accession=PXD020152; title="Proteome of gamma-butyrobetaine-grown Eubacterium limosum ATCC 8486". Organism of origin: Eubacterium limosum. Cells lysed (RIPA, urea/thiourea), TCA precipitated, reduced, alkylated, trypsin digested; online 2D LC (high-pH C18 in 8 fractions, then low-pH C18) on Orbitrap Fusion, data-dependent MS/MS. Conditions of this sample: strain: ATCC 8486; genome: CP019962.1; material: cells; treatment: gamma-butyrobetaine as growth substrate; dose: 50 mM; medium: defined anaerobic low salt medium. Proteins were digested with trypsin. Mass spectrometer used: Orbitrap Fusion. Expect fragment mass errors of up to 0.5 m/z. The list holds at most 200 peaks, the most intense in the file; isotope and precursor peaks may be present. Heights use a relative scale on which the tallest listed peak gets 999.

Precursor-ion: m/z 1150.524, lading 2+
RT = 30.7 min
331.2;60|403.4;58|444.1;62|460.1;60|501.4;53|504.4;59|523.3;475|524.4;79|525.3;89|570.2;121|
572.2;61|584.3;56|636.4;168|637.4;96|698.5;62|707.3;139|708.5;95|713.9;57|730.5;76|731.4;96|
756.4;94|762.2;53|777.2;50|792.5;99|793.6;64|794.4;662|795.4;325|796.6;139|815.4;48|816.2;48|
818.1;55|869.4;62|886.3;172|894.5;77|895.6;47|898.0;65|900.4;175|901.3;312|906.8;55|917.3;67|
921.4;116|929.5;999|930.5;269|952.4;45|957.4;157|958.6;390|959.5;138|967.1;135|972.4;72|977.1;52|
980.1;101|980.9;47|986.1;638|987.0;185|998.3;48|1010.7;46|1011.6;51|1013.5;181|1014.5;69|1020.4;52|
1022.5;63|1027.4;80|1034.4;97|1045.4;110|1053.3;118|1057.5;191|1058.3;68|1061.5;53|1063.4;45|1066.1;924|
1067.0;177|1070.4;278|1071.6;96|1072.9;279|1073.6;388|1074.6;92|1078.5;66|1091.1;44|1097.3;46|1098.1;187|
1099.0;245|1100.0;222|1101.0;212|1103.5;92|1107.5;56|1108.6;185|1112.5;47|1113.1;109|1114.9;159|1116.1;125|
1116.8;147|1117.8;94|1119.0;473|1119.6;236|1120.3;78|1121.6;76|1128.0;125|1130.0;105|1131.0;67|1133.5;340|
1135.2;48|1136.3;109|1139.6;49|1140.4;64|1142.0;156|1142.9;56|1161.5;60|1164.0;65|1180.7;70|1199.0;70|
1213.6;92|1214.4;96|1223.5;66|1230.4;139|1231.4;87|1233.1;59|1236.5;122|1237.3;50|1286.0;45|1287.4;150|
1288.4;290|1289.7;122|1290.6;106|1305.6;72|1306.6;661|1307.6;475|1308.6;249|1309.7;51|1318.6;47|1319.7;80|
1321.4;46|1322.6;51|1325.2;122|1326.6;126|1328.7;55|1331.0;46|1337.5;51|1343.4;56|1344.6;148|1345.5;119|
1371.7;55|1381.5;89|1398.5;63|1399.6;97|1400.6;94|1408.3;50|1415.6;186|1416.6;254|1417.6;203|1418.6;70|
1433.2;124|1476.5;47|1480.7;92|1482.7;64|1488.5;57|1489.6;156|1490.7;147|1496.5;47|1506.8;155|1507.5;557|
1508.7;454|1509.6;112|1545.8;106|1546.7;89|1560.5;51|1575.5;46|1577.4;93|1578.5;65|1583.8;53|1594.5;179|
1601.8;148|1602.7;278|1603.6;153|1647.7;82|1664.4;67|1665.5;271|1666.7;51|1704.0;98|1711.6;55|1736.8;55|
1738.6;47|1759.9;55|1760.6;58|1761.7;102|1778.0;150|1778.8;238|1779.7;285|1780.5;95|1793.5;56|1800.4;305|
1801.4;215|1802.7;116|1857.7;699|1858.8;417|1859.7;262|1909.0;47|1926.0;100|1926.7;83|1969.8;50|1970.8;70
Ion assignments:
| m/z | ion |
|---|---|
| 523.3 | y4+ |
| 636.4 | y5+ +I |
| 707.3 | y6+ +A |
| 794.4 | y7+ +S |
| 957.4 | y8+ +Y |
| 1287.4 | y11+ +GC(cam)L |
| 1415.6 | y12+ +Q |
| 1601.8 | y14+ +GE |
| 900.4 | y16++ +PT |
| 1969.8 | y18+ +IG |
| 331.2 | b3+ +VAC(cam) |
| 444.1 | b4+ +I |
| 501.4 | b5+ +G |
| 756.4 | b8+ +PTG |
| 1013.5 | b10+ +EQ |
| 1506.8 | b14+ |
| 1778.0 | b17+ +SAI |
| 777.2 | y7-NH3+ |
| 1583.8 | y14-H2O+ |
| 1326.6 | b13-NH3+ |
| 1489.6 | b14-NH3+ |
| 1647.7 | b16-NH3+ |
| 1759.9 | b17-H2O+ |
| 570.2 | a6+ |
| 1070.4 | y9+ or b11+ |
| 1213.6 | y10-NH3+ or b12-NH3+ |
| 1230.4 | b12+ or y10+ |
| 524.4 | y4+ M+1 |
| 795.4 | y7+ M+1 |
| 1014.5 | b10+ M+1 |
| 1490.7 | b14-NH3+ M+1 |
| 1970.8 | y18+ M+1 |
Interpretation: VAC(cam)IGPTGEQGC(cam)LYSAIM(ox)NDK
Assignment confidence: highly likely, 90%
Mods: carbamidomethylation on C3, carbamidomethylation on C12 and oxidation on M18
Calculated monoisotopic mass: 2299.0283 Da
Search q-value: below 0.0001
Observed mass: 2299.033 Da
Residues whose order the peaks leave open: V1-C3, P6-T7, G11-L13, M18-K21